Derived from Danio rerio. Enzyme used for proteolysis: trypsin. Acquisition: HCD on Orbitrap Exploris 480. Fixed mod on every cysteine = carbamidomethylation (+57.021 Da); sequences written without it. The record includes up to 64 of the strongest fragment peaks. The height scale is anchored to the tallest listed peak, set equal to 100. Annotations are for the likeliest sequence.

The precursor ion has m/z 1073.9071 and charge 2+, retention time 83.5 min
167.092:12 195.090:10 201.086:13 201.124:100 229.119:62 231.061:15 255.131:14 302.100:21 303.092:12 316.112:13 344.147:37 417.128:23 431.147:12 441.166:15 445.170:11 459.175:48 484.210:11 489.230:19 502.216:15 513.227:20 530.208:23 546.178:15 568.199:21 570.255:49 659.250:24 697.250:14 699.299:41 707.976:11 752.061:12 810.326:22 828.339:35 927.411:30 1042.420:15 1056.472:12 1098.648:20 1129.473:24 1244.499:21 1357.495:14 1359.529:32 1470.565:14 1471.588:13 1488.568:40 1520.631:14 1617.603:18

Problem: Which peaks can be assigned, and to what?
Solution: y4 513.227; y5 570.255; y6 699.299; y7 828.339; y8 927.411; y10 1129.473; y11 1244.499; y12 1359.529; y13 1488.568; y14 1617.603; b2 229.119; b3 344.147; b4 459.175; b5 530.208; b6 659.250; y7-H2O 810.326; y13-H2O 1470.565; b4-H2O 441.166; a2 201.124; a5 502.216; internal GH-CO 167.092; internal GH 195.090; internal AE 201.086; internal DD 231.061; internal DDA 302.100

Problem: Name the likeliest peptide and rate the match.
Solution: DLDDAEEDDSDVEEGHDEL
Confidence: 0.99

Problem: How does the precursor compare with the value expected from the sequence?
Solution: Calculated m/z 1073.9064 implies an error of +0.7 ppm.